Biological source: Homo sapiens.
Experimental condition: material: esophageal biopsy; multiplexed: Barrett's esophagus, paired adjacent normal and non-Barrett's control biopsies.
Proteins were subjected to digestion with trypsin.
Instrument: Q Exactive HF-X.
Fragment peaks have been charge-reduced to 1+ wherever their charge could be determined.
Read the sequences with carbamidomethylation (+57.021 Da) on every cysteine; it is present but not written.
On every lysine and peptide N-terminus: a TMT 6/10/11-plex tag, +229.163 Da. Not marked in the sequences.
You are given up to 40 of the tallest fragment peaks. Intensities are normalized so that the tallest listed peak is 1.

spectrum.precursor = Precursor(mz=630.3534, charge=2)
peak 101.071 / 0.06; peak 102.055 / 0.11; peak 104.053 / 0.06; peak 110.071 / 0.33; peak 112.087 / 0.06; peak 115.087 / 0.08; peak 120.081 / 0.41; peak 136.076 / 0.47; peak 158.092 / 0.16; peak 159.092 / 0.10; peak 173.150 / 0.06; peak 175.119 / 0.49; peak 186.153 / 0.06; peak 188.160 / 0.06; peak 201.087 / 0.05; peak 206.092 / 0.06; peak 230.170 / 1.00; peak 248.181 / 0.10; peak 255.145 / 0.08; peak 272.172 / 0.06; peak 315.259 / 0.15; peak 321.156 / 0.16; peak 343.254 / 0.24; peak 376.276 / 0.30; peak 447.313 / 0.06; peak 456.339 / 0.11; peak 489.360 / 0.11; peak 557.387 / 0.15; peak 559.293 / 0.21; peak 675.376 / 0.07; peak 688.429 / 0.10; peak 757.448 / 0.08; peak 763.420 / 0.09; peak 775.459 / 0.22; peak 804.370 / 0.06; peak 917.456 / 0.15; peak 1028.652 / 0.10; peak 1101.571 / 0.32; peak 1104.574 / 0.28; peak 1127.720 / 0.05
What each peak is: y1 +R = 175.12, y6 = 804.37, y7 +L = 917.46, b1 +L = 343.25, b2 +L = 456.34, b3 +T = 557.39, b4 +M = 688.43, b5 +S = 775.46, y1-17 = 158.09, y2-17 = 321.16, b5-18 = 757.45, a1 = 315.26, immonium M = 104.05, immonium R-17 = 112.09, immonium F = 120.08, immonium Y = 136.08, cleaved tag = 230.17
Top candidate: LLTMSFYR (firm, 99%)
Modified residues: only the fixed ones
Chemical formula: C56[13C]4H95N12[15N]O14S
Cleavages seen: 6 of 7
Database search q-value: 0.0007
From protein: Phospholipase D2 (PLD2, O14939)
Protein's organism: Homo sapiens
Neutral mass: 1258.692 Da
Stretches of unproven order: F6-Y7